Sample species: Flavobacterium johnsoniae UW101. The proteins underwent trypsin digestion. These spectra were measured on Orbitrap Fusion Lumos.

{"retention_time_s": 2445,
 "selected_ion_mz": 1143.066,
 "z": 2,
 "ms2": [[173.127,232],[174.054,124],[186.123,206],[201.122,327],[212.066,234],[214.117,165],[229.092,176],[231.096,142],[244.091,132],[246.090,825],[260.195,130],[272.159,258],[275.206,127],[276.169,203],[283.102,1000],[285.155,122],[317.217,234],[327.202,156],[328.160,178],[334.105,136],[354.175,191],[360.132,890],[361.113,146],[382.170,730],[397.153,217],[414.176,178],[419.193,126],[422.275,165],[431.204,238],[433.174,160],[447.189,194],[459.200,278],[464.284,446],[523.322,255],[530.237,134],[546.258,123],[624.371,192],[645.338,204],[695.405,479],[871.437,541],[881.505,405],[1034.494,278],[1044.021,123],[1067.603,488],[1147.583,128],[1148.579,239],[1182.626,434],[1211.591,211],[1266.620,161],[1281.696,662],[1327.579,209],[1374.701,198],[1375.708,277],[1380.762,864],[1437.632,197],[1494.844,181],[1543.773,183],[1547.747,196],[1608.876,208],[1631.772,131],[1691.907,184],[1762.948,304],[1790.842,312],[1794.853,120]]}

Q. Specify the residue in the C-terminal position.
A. Lysine (K)

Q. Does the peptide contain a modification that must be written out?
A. The answer is yes: oxidation on M6.

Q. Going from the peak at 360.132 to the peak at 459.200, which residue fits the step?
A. The gap equals 99.068 and corresponds to valine (V), which has a residue mass of 99.068.

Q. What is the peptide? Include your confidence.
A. MNNVAM(ox)DIVVDSVSVATTFKK
Match confidence: 0.90

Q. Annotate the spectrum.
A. 246.090 = b2+, 272.159 = int(VAT), 275.206 = y2+, 285.155 = int(NVA), 328.160 = int(NNV), 334.105 = int(AM(ox)D), 360.132 = b3+, 422.275 = y3+, 431.204 = a4+, 433.174 = int(VAM(ox)D), 447.189 = int(AM(ox)DI), 459.200 = b4+, 523.322 = y4+, 530.237 = b5+, 624.371 = y5+, 695.405 = y6+, 881.505 = y8+, 1067.603 = y10+, 1182.626 = y11+, 1281.696 = y12+, 1380.762 = y13+, 1608.876 = y15+, 1691.907 = y16-CH4SO+, 1762.948 = y17-CH4SO+

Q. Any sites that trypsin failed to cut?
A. Total missed: 1 (after K20).

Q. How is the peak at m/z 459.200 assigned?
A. m/z 459.200 corresponds to b4+, i.e. the first 4 residues (MNNV), charge 1+.